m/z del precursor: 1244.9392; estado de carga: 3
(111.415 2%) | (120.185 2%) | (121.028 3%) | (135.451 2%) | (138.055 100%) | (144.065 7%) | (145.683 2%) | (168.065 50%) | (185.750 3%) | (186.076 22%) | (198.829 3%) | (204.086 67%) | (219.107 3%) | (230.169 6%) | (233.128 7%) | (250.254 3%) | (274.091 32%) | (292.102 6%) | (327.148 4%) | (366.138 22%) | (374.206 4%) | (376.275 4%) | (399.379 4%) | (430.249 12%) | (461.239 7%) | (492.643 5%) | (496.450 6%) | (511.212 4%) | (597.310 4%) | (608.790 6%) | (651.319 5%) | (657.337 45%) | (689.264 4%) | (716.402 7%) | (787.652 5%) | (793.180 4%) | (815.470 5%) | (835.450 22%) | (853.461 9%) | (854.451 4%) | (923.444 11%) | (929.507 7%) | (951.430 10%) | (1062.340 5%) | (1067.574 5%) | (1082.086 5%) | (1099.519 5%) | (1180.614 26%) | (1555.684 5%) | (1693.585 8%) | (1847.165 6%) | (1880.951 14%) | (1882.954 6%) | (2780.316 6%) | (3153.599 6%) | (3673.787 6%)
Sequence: [+229.1629]-AEASS[+79.9663]PVPYLSPETNPASSTSAVNHNVNLTNVR
Conf.: 0.75
Competing matches: [+229.1629]-AEAS[+79.9663]SPVPYLSPETNPASSTSAVNHNVNLTNVR (0.10)
Localization is not certain.
From protein: Tight junction protein 1 (TJP1, Q07157); Position in protein: 923-955; Taxon: Homo sapiens; Neutral mass: 3731.796 Da
Peaks accounted for (top candidate): 657.337 (b5-98); 1180.614 (y10); 1880.951 (y18); 430.249 (b2); 923.444 (a7); 951.430 (b7); 853.461 (b7-98); 716.402 (y6); 929.507 (y8); 461.239 (internal PYLS); 230.169 (cleaved tag); 815.470 (y7); 374.206 (internal PYL)

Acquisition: Origin (species): Homo sapiens. Sample conditions: strain: hiPSC-derived retinal pigment epithelium (from IMR-90 fibroblast iPSCs); material: cells. Proteolytic enzyme: trypsin. Measured on Q Exactive. Fragment peaks have been charge-reduced to 1+ wherever their charge could be determined.